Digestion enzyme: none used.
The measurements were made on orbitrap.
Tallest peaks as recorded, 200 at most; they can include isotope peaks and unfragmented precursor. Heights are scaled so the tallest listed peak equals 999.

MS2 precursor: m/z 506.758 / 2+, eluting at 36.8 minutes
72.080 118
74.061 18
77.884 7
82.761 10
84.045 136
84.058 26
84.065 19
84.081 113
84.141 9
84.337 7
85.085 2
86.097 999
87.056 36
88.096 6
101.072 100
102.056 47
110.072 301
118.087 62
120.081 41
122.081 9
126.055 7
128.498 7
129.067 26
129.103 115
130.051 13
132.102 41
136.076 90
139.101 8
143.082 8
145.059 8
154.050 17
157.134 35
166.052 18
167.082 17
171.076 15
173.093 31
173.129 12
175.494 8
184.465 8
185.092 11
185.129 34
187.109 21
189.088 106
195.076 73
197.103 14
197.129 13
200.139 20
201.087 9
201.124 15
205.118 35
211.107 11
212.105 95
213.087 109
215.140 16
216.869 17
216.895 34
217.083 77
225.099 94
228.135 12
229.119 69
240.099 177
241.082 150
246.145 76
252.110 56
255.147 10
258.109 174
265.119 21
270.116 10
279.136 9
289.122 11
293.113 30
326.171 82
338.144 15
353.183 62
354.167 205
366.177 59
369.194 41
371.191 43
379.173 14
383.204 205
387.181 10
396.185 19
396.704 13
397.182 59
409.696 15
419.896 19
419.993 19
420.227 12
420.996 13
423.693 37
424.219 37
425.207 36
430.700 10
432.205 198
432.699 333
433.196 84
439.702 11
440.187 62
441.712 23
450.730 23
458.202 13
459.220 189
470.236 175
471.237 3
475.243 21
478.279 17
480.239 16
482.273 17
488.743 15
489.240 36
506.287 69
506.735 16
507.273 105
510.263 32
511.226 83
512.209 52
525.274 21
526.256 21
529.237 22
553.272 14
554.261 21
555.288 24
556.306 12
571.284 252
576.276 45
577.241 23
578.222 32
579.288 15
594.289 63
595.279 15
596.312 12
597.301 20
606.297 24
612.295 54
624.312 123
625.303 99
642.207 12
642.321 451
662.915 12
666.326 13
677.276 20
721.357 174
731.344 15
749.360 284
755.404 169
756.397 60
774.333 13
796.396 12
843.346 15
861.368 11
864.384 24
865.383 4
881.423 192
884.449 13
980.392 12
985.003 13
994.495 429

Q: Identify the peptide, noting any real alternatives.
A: {"QEIATSHNI": 0.99}

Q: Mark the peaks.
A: 132.102 y1; 246.145 y2; 383.204 y3; 470.236 y4; 571.284 y5; 642.321 y6; 755.404 y7; 884.449 y8; 258.109 b2; 371.191 b3; 228.135 y2-H2O; 229.119 y2-NH3; 366.177 y3-NH3; 553.272 y5-H2O; 554.261 y5-NH3; 624.312 y6-H2O; 240.099 b2-H2O; 241.082 b2-NH3; 353.183 b3-H2O; 354.167 b3-NH3; 424.219 b4-H2O; 425.207 b4-NH3; 526.256 b5-NH3; 612.295 b6-H2O; 749.360 b7-H2O; 864.384 b8-NH3; 432.205 b8-H2O(2+); 432.699 b8-NH3(2+); 101.072 a1; 157.134 int(IA-CO); 171.076 int(TS-H2O); 173.093 int(AT); 185.129 int(IA); 189.088 int(TS); 197.103 int(SH-CO); 225.099 int(SH); 252.110 int(HN); 397.182 int(ATSH); 440.187 int(TSHN); 74.061 imm T; 84.045 imm E-H2O; 86.097 imm L/I; 87.056 imm N; 102.056 imm E; 110.072 imm H; 433.196 b8-NH3(2+)+i; 471.237 y4+i; 865.383 b8-NH3+i

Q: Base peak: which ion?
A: For m/z 86.097, the assignment is imm L/I: the immonium ion of leucine or isoleucine.

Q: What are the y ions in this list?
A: y1, y2, y3, y4, y5, y6, y7 and y8.

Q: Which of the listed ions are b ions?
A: b2 and b3.

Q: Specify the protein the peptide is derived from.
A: Outer kinetochore KNL1 complex subunit KNL1 (KNL1, Q8NG31), residues 690 to 698.